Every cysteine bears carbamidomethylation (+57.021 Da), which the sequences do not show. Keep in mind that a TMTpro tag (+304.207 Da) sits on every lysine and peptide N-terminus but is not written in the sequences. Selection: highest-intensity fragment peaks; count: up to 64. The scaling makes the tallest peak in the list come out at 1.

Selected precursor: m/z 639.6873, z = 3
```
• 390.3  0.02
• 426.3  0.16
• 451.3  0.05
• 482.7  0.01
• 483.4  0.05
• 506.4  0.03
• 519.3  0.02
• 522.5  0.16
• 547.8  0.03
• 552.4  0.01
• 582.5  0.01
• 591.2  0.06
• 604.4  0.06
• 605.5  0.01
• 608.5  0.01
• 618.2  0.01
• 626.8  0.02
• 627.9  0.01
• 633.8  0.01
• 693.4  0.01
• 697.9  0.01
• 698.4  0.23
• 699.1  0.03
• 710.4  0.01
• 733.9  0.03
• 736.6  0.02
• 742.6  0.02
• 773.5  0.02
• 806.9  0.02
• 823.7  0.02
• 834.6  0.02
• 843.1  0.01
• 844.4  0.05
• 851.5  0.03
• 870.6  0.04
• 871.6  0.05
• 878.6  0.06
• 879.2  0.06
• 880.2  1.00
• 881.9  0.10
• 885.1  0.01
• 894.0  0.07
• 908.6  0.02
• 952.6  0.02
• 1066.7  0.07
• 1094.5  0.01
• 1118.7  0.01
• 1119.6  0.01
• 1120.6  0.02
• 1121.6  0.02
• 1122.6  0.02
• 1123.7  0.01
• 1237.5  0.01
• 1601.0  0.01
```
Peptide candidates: {"RFQDWGSVDAK": 0.99}
Modified residues: only the fixed ones; Elemental formula: C74[13C]14H135N19[15N]4O24; Precursor error: -0.0 ppm; Matched intensity: 28%; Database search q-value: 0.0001; Source protein: Gamma-crystallin C (Crygc, Q61597); Position in protein: 153-163; Species: Mus musculus
Explained peaks: 698.4 is b9^2; 426.3 is b4^2; 522.5 is y2; 1066.7 is y7; 451.3 is y1; 733.9 is b10^2; 851.5 is b4; 547.8 is b6^2; 834.6 is b4-NH3; 823.7 is y5; 519.3 is b5^2

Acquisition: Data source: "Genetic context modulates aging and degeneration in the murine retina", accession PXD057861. Species: Mus musculus. Conditions of this sample: material: retina; mixed conditions: nine mouse strains at 4, 12 and 18 months, both sexes, plus pooled carrier channel. enzyme=trypsin. The peptide ions were fragmented by CID; the mass spectrometer was Orbitrap Eclipse. Fragment masses are of low resolution, good to about 0.5 m/z.